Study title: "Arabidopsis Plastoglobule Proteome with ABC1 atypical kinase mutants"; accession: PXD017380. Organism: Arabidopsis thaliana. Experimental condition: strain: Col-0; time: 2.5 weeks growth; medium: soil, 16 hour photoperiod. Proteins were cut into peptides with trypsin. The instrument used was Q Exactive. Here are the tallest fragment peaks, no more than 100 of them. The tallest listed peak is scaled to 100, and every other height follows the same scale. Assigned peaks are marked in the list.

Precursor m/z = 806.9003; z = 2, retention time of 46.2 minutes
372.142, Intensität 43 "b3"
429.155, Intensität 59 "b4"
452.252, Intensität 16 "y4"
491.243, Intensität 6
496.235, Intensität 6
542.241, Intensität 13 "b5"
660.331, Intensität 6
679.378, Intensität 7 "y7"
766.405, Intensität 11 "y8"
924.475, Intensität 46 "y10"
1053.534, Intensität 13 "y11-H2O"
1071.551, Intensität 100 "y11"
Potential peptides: {"[+27.9949]-VEDGIFGTSGGIGFTK": "40%"}
Measured neutral mass: 1611.786 Da